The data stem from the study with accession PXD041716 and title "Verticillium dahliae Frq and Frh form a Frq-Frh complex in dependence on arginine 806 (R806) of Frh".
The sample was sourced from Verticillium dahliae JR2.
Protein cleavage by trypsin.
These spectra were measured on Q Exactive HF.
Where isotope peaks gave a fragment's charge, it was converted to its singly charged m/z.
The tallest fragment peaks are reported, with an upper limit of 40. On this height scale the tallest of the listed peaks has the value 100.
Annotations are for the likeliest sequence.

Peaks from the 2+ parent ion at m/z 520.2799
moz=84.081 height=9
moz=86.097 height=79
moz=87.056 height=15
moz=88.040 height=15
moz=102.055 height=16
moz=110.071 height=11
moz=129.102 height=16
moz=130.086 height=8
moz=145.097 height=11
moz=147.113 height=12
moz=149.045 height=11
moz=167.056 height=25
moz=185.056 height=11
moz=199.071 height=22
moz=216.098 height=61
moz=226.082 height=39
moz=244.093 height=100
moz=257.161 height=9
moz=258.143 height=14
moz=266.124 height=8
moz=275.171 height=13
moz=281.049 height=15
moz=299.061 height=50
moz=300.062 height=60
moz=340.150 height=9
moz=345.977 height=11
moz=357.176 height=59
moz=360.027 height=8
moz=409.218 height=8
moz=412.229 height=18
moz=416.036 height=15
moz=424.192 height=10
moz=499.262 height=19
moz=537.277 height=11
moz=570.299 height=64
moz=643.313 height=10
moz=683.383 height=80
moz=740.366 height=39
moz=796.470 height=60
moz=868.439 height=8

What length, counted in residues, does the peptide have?
Length: 9 residues.

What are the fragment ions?
147.11 -> y1 | 275.17 -> y2 | 412.23 -> y3 | 499.26 -> y4 | 570.30 -> y5 | 683.38 -> y6 | 796.47 -> y7 | 244.09 -> b2 | 357.18 -> b3 | 129.10 -> y1-H2O | 130.09 -> y1-NH3 | 257.16 -> y2-H2O | 258.14 -> y2-NH3 | 226.08 -> b2-H2O | 340.15 -> b3-NH3 | 87.06 -> a1 | 216.10 -> a2 | 266.12 -> HQ internal | 409.22 -> LASH internal | 424.19 -> ASHQ internal | 84.08 -> immonium K-NH3 | 86.10 -> immonium L/I | 102.06 -> immonium E | 110.07 -> immonium H

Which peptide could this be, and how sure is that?
1. NELLASHQK - almost certain

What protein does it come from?
Uncharacterized protein (BJF96_g5466, A0A2J8EWS0), residues 852 to 860 (other genes whose proteins hold it: 1).

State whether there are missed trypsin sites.
None were missed.

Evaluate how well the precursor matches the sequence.
Expected m/z 520.2802; deviation -0.5 ppm.

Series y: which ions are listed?
y1, y2, y3, y4, y5, y6 and y7.